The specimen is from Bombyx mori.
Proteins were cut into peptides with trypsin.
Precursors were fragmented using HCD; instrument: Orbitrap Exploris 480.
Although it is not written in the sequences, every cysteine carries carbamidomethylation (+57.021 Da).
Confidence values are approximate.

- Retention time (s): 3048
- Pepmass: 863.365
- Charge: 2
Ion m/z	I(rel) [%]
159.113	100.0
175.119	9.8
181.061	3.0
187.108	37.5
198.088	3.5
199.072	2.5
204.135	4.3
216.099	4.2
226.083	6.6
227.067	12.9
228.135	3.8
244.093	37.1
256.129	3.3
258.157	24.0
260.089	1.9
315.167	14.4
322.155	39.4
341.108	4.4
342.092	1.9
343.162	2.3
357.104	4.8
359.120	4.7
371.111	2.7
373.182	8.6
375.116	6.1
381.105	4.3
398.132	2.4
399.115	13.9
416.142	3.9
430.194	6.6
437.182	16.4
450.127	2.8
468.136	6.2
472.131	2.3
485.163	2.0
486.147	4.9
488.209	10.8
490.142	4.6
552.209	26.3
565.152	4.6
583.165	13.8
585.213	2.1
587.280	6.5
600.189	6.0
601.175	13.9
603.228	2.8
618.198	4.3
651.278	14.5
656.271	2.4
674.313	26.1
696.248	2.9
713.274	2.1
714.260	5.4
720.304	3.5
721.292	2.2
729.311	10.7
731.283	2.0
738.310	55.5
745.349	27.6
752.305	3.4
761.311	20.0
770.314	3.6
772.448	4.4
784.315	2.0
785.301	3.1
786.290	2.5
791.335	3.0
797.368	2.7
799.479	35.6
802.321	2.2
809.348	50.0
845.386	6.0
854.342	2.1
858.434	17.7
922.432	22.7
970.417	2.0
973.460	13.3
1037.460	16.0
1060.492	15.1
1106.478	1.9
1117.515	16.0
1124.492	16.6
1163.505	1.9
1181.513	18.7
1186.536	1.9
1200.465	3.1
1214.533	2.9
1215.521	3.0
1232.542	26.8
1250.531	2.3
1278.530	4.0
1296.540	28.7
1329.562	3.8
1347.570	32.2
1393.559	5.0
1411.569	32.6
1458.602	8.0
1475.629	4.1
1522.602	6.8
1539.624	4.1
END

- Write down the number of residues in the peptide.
  Its length is 16 residues.

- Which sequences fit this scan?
  SVQDN(deam)GSDLASVDDM(ox)R (firm, 99%)

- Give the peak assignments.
  175.119,y1 +R
322.155,y2 +M(ox)
437.182,y3 +D
552.209,y4 +D
651.278,y5 +V
738.310,y6 +S
809.348,y7 +A
922.432,y8 +L
1037.460,y9 +D
1124.492,y10 +S
1181.513,y11 +G
1296.540,y12 +N(deam)
1411.569,y13 +D
1539.624,y14 +Q
770.314,y14(2+)
187.108,b2 +SV
315.167,b3 +Q
430.194,b4 +D
258.157,y2-CH4SO
373.182,y3-CH4SO
488.209,y4-CH4SO
587.280,y5-CH4SO
674.313,y6-CH4SO
720.304,y6-H2O
745.349,y7-CH4SO
791.335,y7-H2O
858.434,y8-CH4SO
973.460,y9-CH4SO
1060.492,y10-CH4SO
1106.478,y10-H2O
1117.515,y11-CH4SO
1163.505,y11-H2O
1232.542,y12-CH4SO
1278.530,y12-H2O
1347.570,y13-CH4SO
1393.559,y13-H2O
1475.629,y14-CH4SO
1522.602,y14-NH3
761.311,y14-H2O(2+)
585.213,b6-NH3
786.290,b8-H2O
970.417,b10-H2O
159.113,a2
216.099,internal-QD-CO
228.135,internal-VQ
244.093,internal-QD
260.089,internal-N(deam)GS
343.162,internal-VQD
359.120,internal-QDN(deam)
375.116,internal-DN(deam)GS
416.142,internal-QDN(deam)G

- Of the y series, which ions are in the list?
  y1, y2, y3, y4, y5, y6, y7, y8, y9, y10, y11, y12, y13 and y14.

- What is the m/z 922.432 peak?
  Peak at m/z 922.432, assigned y8: the last 8 residues (LASVDDMR), charge 1+.

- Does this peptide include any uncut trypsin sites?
  Missed sites: 0.